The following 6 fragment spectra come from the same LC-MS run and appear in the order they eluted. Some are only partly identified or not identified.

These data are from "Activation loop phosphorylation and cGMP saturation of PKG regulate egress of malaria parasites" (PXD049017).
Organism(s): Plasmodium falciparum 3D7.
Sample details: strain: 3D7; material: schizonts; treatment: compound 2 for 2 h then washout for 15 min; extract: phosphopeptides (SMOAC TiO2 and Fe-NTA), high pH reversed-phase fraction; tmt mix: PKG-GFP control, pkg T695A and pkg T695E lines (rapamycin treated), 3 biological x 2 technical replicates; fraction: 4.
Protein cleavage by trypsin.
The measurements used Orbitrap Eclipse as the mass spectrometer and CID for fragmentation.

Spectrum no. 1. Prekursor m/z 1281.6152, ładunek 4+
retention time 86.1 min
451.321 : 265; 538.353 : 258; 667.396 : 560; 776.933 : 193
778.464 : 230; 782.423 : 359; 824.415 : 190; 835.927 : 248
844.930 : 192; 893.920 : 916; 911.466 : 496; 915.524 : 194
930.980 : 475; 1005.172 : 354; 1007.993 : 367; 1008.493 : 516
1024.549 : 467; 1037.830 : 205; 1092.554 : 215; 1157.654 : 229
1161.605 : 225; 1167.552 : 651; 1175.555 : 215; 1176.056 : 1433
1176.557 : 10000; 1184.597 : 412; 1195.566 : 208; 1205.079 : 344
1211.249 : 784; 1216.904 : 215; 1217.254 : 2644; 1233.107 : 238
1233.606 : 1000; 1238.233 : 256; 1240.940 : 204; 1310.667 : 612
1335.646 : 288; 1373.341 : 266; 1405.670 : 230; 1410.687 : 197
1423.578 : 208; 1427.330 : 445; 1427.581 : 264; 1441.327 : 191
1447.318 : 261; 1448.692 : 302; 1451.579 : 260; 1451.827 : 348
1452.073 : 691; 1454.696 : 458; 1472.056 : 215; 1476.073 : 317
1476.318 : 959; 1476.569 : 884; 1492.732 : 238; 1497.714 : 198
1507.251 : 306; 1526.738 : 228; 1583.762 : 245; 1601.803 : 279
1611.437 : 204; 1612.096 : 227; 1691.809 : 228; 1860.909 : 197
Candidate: [TMTpro]-ITSTAHLENNTNNQGNGK[TMTpro]DEYAS[Phospho]DTLLQDEHLEDESK[TMTpro] (prob. 50%) / [TMTpro]-ITSTAHLENNT[Phospho]NNQGNGK[TMTpro]DEYASDTLLQDEHLEDESK[TMTpro] (prob. 20%) / [TMTpro]-ITSTAHLENNTNNQGNGK[TMTpro]DEY[Phospho]ASDTLLQDEHLEDESK[TMTpro] (prob. 15%)
Same sequence; the site is what is uncertain.
Protein match: glutamine--tRNA ligase (PF3D7_1331700, Q8IE10)
Species: Plasmodium falciparum
Annotation for the first candidate:
451.321 : 265 [y1]; 538.353 : 258 [y2]; 667.396 : 560 [y3]; 776.933 : 193 [unassigned]
778.464 : 230 [b5]; 782.423 : 359 [y4]; 824.415 : 190 [unassigned]; 835.927 : 248 [unassigned]
844.930 : 192 [unassigned]; 893.920 : 916 [unassigned]; 911.466 : 496 [y5]; 915.524 : 194 [b6]
930.980 : 475 [y13(2+)]; 1005.172 : 354 [unassigned]; 1007.993 : 367 [unassigned]; 1008.493 : 516 [unassigned]
1024.549 : 467 [y6]; 1037.830 : 205 [unassigned]; 1092.554 : 215 [unassigned]; 1157.654 : 229 [b8]
1161.605 : 225 [y7]; 1167.552 : 651 [unassigned]; 1175.555 : 215 [unassigned]; 1176.056 : 1433 [unassigned]
1176.557 : 10000 [unassigned]; 1184.597 : 412 [unassigned]; 1195.566 : 208 [unassigned]; 1205.079 : 344 [unassigned]
1211.249 : 784 [unassigned]; 1216.904 : 215 [unassigned]; 1217.254 : 2644 [unassigned]; 1233.107 : 238 [unassigned]
1233.606 : 1000 [unassigned]; 1238.233 : 256 [unassigned]; 1240.940 : 204 [unassigned]; 1310.667 : 612 [unassigned]
1335.646 : 288 [unassigned]; 1373.341 : 266 [unassigned]; 1405.670 : 230 [y9]; 1410.687 : 197 [unassigned]
1423.578 : 208 [unassigned]; 1427.330 : 445 [unassigned]; 1427.581 : 264 [unassigned]; 1441.327 : 191 [unassigned]
1447.318 : 261 [unassigned]; 1448.692 : 302 [unassigned]; 1451.579 : 260 [unassigned]; 1451.827 : 348 [unassigned]
1452.073 : 691 [unassigned]; 1454.696 : 458 [unassigned]; 1472.056 : 215 [unassigned]; 1476.073 : 317 [unassigned]
1476.318 : 959 [unassigned]; 1476.569 : 884 [unassigned]; 1492.732 : 238 [unassigned]; 1497.714 : 198 [unassigned]
1507.251 : 306 [unassigned]; 1526.738 : 228 [unassigned]; 1583.762 : 245 [unassigned]; 1601.803 : 279 [unassigned]
1611.437 : 204 [unassigned]; 1612.096 : 227 [unassigned]; 1691.809 : 228 [unassigned]; 1860.909 : 197 [unassigned]

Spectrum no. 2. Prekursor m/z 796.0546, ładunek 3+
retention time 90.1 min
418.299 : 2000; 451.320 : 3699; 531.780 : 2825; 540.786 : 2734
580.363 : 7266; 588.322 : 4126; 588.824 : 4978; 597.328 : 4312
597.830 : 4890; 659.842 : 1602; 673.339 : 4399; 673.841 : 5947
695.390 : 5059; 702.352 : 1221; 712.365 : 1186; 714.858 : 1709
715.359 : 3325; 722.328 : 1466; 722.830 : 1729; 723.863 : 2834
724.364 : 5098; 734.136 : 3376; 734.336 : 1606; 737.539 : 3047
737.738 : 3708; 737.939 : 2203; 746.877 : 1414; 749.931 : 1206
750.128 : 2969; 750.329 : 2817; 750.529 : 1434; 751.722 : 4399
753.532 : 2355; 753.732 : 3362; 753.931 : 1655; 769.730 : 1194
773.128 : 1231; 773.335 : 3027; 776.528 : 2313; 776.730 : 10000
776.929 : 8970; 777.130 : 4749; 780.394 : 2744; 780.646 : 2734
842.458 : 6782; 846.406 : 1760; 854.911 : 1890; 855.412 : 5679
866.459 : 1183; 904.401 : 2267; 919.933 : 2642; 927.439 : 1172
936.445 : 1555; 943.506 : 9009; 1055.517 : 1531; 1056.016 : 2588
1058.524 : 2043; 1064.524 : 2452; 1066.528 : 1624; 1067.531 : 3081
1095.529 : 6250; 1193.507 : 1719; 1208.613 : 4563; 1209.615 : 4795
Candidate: [TMTpro]-ITYDS[Phospho]NDLHTFDEK[TMTpro] (prob. 80%) / [TMTpro]-IT[Phospho]YDSNDLHTFDEK[TMTpro] (prob. 15%)
Same sequence; the site is what is uncertain.
Protein match: Uncharacterized protein (PF3D7_1221300, Q8I5K0)
Species: Plasmodium falciparum
Annotation for the first candidate:
418.299 : 2000 [b1]; 451.320 : 3699 [y1]; 531.780 : 2825 [y6-H2O(2+)]; 540.786 : 2734 [y6(2+)]
580.363 : 7266 [y2]; 588.322 : 4126 [y7-H2O(2+)]; 588.824 : 4978 [y7-H2O(2+) isotope]; 597.328 : 4312 [y7(2+)]
597.830 : 4890 [y7(2+) isotope]; 659.842 : 1602 [unassigned]; 673.339 : 4399 [b9-H3PO4(2+)]; 673.841 : 5947 [b9-H3PO4(2+) isotope]
695.390 : 5059 [y3]; 702.352 : 1221 [unassigned]; 712.365 : 1186 [unassigned]; 714.858 : 1709 [unassigned]
715.359 : 3325 [unassigned]; 722.328 : 1466 [b9(2+)]; 722.830 : 1729 [b9(2+) isotope]; 723.863 : 2834 [b10-H3PO4(2+)]
724.364 : 5098 [unassigned]; 734.136 : 3376 [unassigned]; 734.336 : 1606 [unassigned]; 737.539 : 3047 [unassigned]
737.738 : 3708 [unassigned]; 737.939 : 2203 [unassigned]; 746.877 : 1414 [unassigned]; 749.931 : 1206 [unassigned]
750.128 : 2969 [unassigned]; 750.329 : 2817 [unassigned]; 750.529 : 1434 [unassigned]; 751.722 : 4399 [unassigned]
753.532 : 2355 [unassigned]; 753.732 : 3362 [unassigned]; 753.931 : 1655 [unassigned]; 769.730 : 1194 [unassigned]
773.128 : 1231 [unassigned]; 773.335 : 3027 [unassigned]; 776.528 : 2313 [unassigned]; 776.730 : 10000 [unassigned]
776.929 : 8970 [unassigned]; 777.130 : 4749 [unassigned]; 780.394 : 2744 [unassigned]; 780.646 : 2734 [unassigned]
842.458 : 6782 [y4]; 846.406 : 1760 [unassigned]; 854.911 : 1890 [b12-H3PO4(2+)]; 855.412 : 5679 [unassigned]
866.459 : 1183 [b5-H3PO4]; 904.401 : 2267 [unassigned]; 919.933 : 2642 [unassigned]; 927.439 : 1172 [unassigned]
936.445 : 1555 [unassigned]; 943.506 : 9009 [y5]; 1055.517 : 1531 [unassigned]; 1056.016 : 2588 [unassigned]
1058.524 : 2043 [unassigned]; 1064.524 : 2452 [unassigned]; 1066.528 : 1624 [unassigned]; 1067.531 : 3081 [unassigned]
1095.529 : 6250 [b7-H3PO4]; 1193.507 : 1719 [b7]; 1208.613 : 4563 [b8-H3PO4]; 1209.615 : 4795 [b8-H3PO4 isotope]

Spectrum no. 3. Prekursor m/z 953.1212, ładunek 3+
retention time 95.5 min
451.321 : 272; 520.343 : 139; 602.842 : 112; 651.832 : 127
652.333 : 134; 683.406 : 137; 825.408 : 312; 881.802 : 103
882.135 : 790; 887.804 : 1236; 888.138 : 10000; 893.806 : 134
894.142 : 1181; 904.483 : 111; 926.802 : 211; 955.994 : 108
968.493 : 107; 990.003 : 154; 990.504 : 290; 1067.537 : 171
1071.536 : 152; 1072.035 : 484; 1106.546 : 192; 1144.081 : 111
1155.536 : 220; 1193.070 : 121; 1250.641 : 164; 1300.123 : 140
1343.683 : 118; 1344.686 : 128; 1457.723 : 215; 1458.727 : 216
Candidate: [TMTpro]-AYGNDELYLNPAQRS[Phospho]YS[Phospho]K[TMTpro] (prob. 85%)
Mods: a TMTpro tag on the N-terminus, phosphorylation on S15, phosphorylation on S17 and a TMTpro tag on K18
Protein match: Major facilitator superfamily-related transporter, putative (PF3D7_0614300, C6KSY4)
Species: Plasmodium falciparum
Annotation:
451.321 : 272 [y1]; 520.343 : 139 [y2-H3PO4]; 602.842 : 112 [unassigned]; 651.832 : 127 [y8-H3PO4(2+)]
652.333 : 134 [y8-H3PO4(2+) isotope]; 683.406 : 137 [y3-H3PO4]; 825.408 : 312 [b5]; 881.802 : 103 [unassigned]
882.135 : 790 [unassigned]; 887.804 : 1236 [unassigned]; 888.138 : 10000 [unassigned]; 893.806 : 134 [unassigned]
894.142 : 1181 [unassigned]; 904.483 : 111 [unassigned]; 926.802 : 211 [unassigned]; 955.994 : 108 [unassigned]
968.493 : 107 [unassigned]; 990.003 : 154 [b15-H3PO4(2+)]; 990.504 : 290 [b15-H3PO4(2+) isotope]; 1067.537 : 171 [b7]
1071.536 : 152 [b16-H3PO4(2+)]; 1072.035 : 484 [unassigned]; 1106.546 : 192 [unassigned]; 1144.081 : 111 [unassigned]
1155.536 : 220 [unassigned]; 1193.070 : 121 [unassigned]; 1250.641 : 164 [unassigned]; 1300.123 : 140 [unassigned]
1343.683 : 118 [b9]; 1344.686 : 128 [b9 isotope]; 1457.723 : 215 [b10]; 1458.727 : 216 [b10 isotope]

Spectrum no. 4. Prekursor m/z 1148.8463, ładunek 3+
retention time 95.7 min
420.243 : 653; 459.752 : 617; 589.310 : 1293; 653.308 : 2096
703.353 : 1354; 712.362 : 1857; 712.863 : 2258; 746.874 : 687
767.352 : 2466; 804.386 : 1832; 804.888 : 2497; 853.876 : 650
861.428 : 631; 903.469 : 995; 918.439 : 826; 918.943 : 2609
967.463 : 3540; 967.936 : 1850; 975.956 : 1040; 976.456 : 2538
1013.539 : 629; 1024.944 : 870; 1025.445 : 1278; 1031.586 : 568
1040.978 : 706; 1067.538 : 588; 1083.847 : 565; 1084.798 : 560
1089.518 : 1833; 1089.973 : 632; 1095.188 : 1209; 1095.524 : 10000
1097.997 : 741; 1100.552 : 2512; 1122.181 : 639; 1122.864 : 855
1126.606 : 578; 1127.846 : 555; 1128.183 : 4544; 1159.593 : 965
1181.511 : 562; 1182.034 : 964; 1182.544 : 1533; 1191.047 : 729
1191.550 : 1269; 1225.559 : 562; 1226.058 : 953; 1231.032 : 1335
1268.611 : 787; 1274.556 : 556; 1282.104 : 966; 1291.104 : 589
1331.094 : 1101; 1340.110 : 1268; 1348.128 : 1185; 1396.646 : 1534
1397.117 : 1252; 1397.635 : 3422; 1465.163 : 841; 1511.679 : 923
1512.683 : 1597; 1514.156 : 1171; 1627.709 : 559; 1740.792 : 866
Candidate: [TMTpro]-DRNVEINYDS[Phospho]DIDDENSVSINPSM[Oxidation]FR (prob. 90%)
Mods: a TMTpro tag on the N-terminus, phosphorylation on S10 and oxidation on M24
Protein match: Ubiquitin carboxyl-terminal hydrolase (PF3D7_0413900, Q8I1U8)
Species: Plasmodium falciparum
Annotation:
420.243 : 653 [b1]; 459.752 : 617 [b5(2+)]; 589.310 : 1293 [y5-CH4SO]; 653.308 : 2096 [y5]
703.353 : 1354 [b9-H2O(2+)]; 712.362 : 1857 [b9(2+)]; 712.863 : 2258 [b9(2+) isotope]; 746.874 : 687 [b10-H3PO4(2+)]
767.352 : 2466 [y6]; 804.386 : 1832 [b11-H3PO4(2+)]; 804.888 : 2497 [b11-H3PO4(2+) isotope]; 853.876 : 650 [unassigned]
861.428 : 631 [unassigned]; 903.469 : 995 [y8-CH4SO]; 918.439 : 826 [b13-H3PO4(2+)]; 918.943 : 2609 [unassigned]
967.463 : 3540 [y8]; 967.936 : 1850 [unassigned]; 975.956 : 1040 [b14-H3PO4(2+)]; 976.456 : 2538 [unassigned]
1013.539 : 629 [unassigned]; 1024.944 : 870 [b14(2+)]; 1025.445 : 1278 [b14(2+) isotope]; 1031.586 : 568 [b6]
1040.978 : 706 [unassigned]; 1067.538 : 588 [unassigned]; 1083.847 : 565 [unassigned]; 1084.798 : 560 [unassigned]
1089.518 : 1833 [unassigned]; 1089.973 : 632 [unassigned]; 1095.188 : 1209 [unassigned]; 1095.524 : 10000 [unassigned]
1097.997 : 741 [unassigned]; 1100.552 : 2512 [unassigned]; 1122.181 : 639 [unassigned]; 1122.864 : 855 [unassigned]
1126.606 : 578 [unassigned]; 1127.846 : 555 [unassigned]; 1128.183 : 4544 [unassigned]; 1159.593 : 965 [unassigned]
1181.511 : 562 [unassigned]; 1182.034 : 964 [unassigned]; 1182.544 : 1533 [unassigned]; 1191.047 : 729 [unassigned]
1191.550 : 1269 [unassigned]; 1225.559 : 562 [unassigned]; 1226.058 : 953 [unassigned]; 1231.032 : 1335 [b18-NH3(2+)]
1268.611 : 787 [unassigned]; 1274.556 : 556 [unassigned]; 1282.104 : 966 [unassigned]; 1291.104 : 589 [unassigned]
1331.094 : 1101 [b20-NH3(2+)]; 1340.110 : 1268 [unassigned]; 1348.128 : 1185 [unassigned]; 1396.646 : 1534 [y12]
1397.117 : 1252 [unassigned]; 1397.635 : 3422 [unassigned]; 1465.163 : 841 [unassigned]; 1511.679 : 923 [y13]
1512.683 : 1597 [y13 isotope]; 1514.156 : 1171 [unassigned]; 1627.709 : 559 [unassigned]; 1740.792 : 866 [unassigned]

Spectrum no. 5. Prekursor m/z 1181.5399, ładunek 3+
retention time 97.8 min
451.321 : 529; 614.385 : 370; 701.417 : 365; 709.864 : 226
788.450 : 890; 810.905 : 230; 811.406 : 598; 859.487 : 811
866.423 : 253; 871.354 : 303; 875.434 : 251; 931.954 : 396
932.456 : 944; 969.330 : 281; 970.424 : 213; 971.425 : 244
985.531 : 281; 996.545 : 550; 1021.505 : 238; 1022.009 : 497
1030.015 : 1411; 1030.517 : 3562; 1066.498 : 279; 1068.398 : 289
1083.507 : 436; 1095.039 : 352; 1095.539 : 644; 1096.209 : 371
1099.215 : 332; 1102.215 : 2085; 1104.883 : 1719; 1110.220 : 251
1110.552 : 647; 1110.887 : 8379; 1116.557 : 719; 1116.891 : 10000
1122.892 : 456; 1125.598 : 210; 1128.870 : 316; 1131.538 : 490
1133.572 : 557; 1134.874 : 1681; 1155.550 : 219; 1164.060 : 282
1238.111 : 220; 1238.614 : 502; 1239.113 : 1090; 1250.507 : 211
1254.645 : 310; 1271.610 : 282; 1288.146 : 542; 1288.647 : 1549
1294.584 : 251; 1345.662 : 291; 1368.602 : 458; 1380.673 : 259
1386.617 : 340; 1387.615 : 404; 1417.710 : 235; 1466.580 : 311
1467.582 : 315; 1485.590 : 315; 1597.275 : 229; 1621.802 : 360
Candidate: [TMTpro]-S[Phospho]NTS[Phospho]DVLSSEPVNQGFYEQHASSYK[TMTpro] (prob. 45%) / [TMTpro]-SNT[Phospho]S[Phospho]DVLSSEPVNQGFYEQHASSYK[TMTpro] (prob. 30%) / [TMTpro]-S[Phospho]NT[Phospho]SDVLSSEPVNQGFYEQHASSYK[TMTpro] (prob. 25%)
Same sequence; the site is what is uncertain.
Protein match: Probable ATP-dependent 6-phosphofructokinase (PF3D7_0915400, Q8I2Z8)
Species: Plasmodium falciparum
Annotation for the first candidate:
451.321 : 529 [y1]; 614.385 : 370 [y2]; 701.417 : 365 [y3]; 709.864 : 226 [unassigned]
788.450 : 890 [y4]; 810.905 : 230 [y11(2+)]; 811.406 : 598 [unassigned]; 859.487 : 811 [y5]
866.423 : 253 [y12-NH3(2+)]; 871.354 : 303 [b5-H3PO4]; 875.434 : 251 [unassigned]; 931.954 : 396 [y13(2+)]
932.456 : 944 [unassigned]; 969.330 : 281 [b5]; 970.424 : 213 [b6-H3PO4]; 971.425 : 244 [b6-H3PO4 isotope]
985.531 : 281 [unassigned]; 996.545 : 550 [y6]; 1021.505 : 238 [y15-NH3(2+)]; 1022.009 : 497 [y15-NH3(2+) isotope]
1030.015 : 1411 [y15(2+)]; 1030.517 : 3562 [unassigned]; 1066.498 : 279 [unassigned]; 1068.398 : 289 [b6]
1083.507 : 436 [b7-H3PO4]; 1095.039 : 352 [unassigned]; 1095.539 : 644 [unassigned]; 1096.209 : 371 [unassigned]
1099.215 : 332 [unassigned]; 1102.215 : 2085 [unassigned]; 1104.883 : 1719 [unassigned]; 1110.220 : 251 [unassigned]
1110.552 : 647 [unassigned]; 1110.887 : 8379 [unassigned]; 1116.557 : 719 [unassigned]; 1116.891 : 10000 [unassigned]
1122.892 : 456 [unassigned]; 1125.598 : 210 [unassigned]; 1128.870 : 316 [unassigned]; 1131.538 : 490 [unassigned]
1133.572 : 557 [unassigned]; 1134.874 : 1681 [unassigned]; 1155.550 : 219 [unassigned]; 1164.060 : 282 [unassigned]
1238.111 : 220 [y19(2+)]; 1238.614 : 502 [y19(2+) isotope]; 1239.113 : 1090 [y19(2+) 2nd isotope]; 1250.507 : 211 [b8-H2O]
1254.645 : 310 [unassigned]; 1271.610 : 282 [unassigned]; 1288.146 : 542 [unassigned]; 1288.647 : 1549 [unassigned]
1294.584 : 251 [unassigned]; 1345.662 : 291 [unassigned]; 1368.602 : 458 [unassigned]; 1380.673 : 259 [unassigned]
1386.617 : 340 [b10-H3PO4]; 1387.615 : 404 [b10-H3PO4 isotope]; 1417.710 : 235 [unassigned]; 1466.580 : 311 [b10-H2O]
1467.582 : 315 [b10-H2O isotope]; 1485.590 : 315 [unassigned]; 1597.275 : 229 [unassigned]; 1621.802 : 360 [unassigned]

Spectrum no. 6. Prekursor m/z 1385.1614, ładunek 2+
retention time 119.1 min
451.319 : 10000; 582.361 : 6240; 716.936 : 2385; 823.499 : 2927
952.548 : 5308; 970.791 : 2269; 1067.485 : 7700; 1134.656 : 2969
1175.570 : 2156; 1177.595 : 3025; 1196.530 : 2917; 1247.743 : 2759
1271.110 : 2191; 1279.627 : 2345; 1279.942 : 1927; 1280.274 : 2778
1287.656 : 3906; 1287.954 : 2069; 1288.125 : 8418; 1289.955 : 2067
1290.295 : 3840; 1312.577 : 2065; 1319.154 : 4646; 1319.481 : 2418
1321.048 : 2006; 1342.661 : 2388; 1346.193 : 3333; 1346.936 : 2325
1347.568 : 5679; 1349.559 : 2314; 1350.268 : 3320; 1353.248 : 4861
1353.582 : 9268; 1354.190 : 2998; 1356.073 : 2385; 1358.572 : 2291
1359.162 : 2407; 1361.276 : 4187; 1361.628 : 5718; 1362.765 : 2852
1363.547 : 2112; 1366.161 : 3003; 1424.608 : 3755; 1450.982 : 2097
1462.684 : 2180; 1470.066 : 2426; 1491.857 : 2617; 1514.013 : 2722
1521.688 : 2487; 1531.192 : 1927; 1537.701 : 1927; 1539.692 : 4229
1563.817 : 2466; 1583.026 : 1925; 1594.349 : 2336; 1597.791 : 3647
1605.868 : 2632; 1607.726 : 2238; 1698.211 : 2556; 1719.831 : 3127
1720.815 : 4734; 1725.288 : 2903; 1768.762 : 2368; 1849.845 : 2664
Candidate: [TMTpro]-VMQC[Carbamidomethyl]EDENNLS[Phospho]IEQIMK[TMTpro] (prob. 99%)
Mods: a TMTpro tag on the N-terminus, carbamidomethylation on C4, phosphorylation on S11 and a TMTpro tag on K17
Protein match: Uncharacterized protein (PF3D7_1014900, Q8IJP6)
Species: Plasmodium falciparum
Annotation:
451.319 : 10000 [y1]; 582.361 : 6240 [y2]; 716.936 : 2385 [unassigned]; 823.499 : 2927 [y4]
952.548 : 5308 [y5]; 970.791 : 2269 [unassigned]; 1067.485 : 7700 [b6]; 1134.656 : 2969 [y7-H3PO4]
1175.570 : 2156 [unassigned]; 1177.595 : 3025 [unassigned]; 1196.530 : 2917 [b7]; 1247.743 : 2759 [y8-H3PO4]
1271.110 : 2191 [unassigned]; 1279.627 : 2345 [unassigned]; 1279.942 : 1927 [unassigned]; 1280.274 : 2778 [unassigned]
1287.656 : 3906 [unassigned]; 1287.954 : 2069 [unassigned]; 1288.125 : 8418 [unassigned]; 1289.955 : 2067 [unassigned]
1290.295 : 3840 [unassigned]; 1312.577 : 2065 [unassigned]; 1319.154 : 4646 [unassigned]; 1319.481 : 2418 [unassigned]
1321.048 : 2006 [unassigned]; 1342.661 : 2388 [unassigned]; 1346.193 : 3333 [unassigned]; 1346.936 : 2325 [unassigned]
1347.568 : 5679 [unassigned]; 1349.559 : 2314 [unassigned]; 1350.268 : 3320 [unassigned]; 1353.248 : 4861 [unassigned]
1353.582 : 9268 [unassigned]; 1354.190 : 2998 [unassigned]; 1356.073 : 2385 [unassigned]; 1358.572 : 2291 [unassigned]
1359.162 : 2407 [unassigned]; 1361.276 : 4187 [unassigned]; 1361.628 : 5718 [unassigned]; 1362.765 : 2852 [unassigned]
1363.547 : 2112 [unassigned]; 1366.161 : 3003 [unassigned]; 1424.608 : 3755 [b9]; 1450.982 : 2097 [unassigned]
1462.684 : 2180 [unassigned]; 1470.066 : 2426 [unassigned]; 1491.857 : 2617 [unassigned]; 1514.013 : 2722 [unassigned]
1521.688 : 2487 [unassigned]; 1531.192 : 1927 [unassigned]; 1537.701 : 1927 [b10]; 1539.692 : 4229 [unassigned]
1563.817 : 2466 [unassigned]; 1583.026 : 1925 [unassigned]; 1594.349 : 2336 [unassigned]; 1597.791 : 3647 [unassigned]
1605.868 : 2632 [unassigned]; 1607.726 : 2238 [unassigned]; 1698.211 : 2556 [unassigned]; 1719.831 : 3127 [unassigned]
1720.815 : 4734 [unassigned]; 1725.288 : 2903 [unassigned]; 1768.762 : 2368 [unassigned]; 1849.845 : 2664 [unassigned]